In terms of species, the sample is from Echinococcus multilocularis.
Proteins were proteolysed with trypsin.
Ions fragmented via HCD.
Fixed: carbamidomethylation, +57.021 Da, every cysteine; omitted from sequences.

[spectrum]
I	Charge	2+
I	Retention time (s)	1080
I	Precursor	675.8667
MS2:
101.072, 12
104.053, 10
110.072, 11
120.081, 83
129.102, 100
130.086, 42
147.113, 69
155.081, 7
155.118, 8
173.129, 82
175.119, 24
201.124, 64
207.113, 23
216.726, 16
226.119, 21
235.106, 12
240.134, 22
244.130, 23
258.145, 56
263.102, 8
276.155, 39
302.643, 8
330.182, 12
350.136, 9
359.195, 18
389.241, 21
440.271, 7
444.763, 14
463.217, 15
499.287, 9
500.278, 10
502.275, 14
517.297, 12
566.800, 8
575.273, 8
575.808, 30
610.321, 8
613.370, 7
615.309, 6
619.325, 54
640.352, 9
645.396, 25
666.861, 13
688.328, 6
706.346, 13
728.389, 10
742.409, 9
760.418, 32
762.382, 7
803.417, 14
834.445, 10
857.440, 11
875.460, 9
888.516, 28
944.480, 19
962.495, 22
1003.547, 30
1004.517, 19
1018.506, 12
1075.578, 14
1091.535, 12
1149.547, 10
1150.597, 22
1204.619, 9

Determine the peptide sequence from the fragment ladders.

With a charge of 2+, the precursor at m/z 675.8667 amounts to 1349.719 Da as a neutral molecule.

y series | from C-terminus | start H2O + H+ (19.018):
y1 147.113: +128.095 = K
y2 276.155: +129.042 = E
y3 389.241: +113.086 = L/I
y4 517.297: +128.056 = Q
y5 645.396: +128.099 = K
y6 760.418: +115.022 = D
y7 888.516: +128.098 = K
y8 1003.547: +115.031 = D
y9 1150.597: +147.050 = F
Last y -> MH+ (whole peptide): 200.13 = perhaps L/I + S, or T + V (order unknown)

b ions, from the N-terminus, starting at a proton (1.007):
b2 201.124: +200.117 = perhaps L/I + S, or T + V (order unknown)
b4 463.217: +262.093 = perhaps D + F, or M + M (order unknown)
b6 706.346: +243.129 = perhaps D + K, or R + S (order unknown)
b7 834.445: +128.099 = K
b8 962.495: +128.050 = Q
b9 1075.578: +113.083 = L/I
b10 1204.619: +129.041 = E
Subtract the last b ion from the whole peptide (MH+, less water): 128.10 = K

Together the steps give {200.117}FDKDKQLEK, with each open stretch written as its mass. I and L are not distinguished.

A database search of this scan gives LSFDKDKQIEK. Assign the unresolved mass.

LS accounts for the 200.117 gap (calc. 200.116).
Total: 1349.719 Da calculated, 1349.719 Da from the precursor.

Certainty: 0.99
What each peak is: 101.072 (imm Q); 120.081 (imm F); 129.102 (y1-H2O); 130.086 (y1-NH3); 147.113 (y1); 173.129 (a2); 201.124 (b2); 207.113 (internal SF-CO); 235.106 (internal SF); 244.130 (internal DK); 258.145 (y2-H2O); 263.102 (internal FD); 276.155 (y2); 330.182 (b3-H2O); 350.136 (internal SFD); 389.241 (y3); 444.763 (y7^2); 463.217 (b4); 499.287 (y4-H2O); 500.278 (y4-NH3); 502.275 (y8^2); 517.297 (y4); 566.800 (y9-H2O^2); 575.808 (y9^2); 610.321 (y10-H2O^2); 619.325 (y10^2); 645.396 (y5); 666.861 (parent-H2O^2); 688.328 (b6-H2O); 706.346 (b6); 742.409 (y6-H2O); 760.418 (y6); 834.445 (b7); 888.516 (y7); 944.480 (b8-H2O); 962.495 (b8); 1003.547 (y8); 1075.578 (b9); 1150.597 (y9); 1204.619 (b10)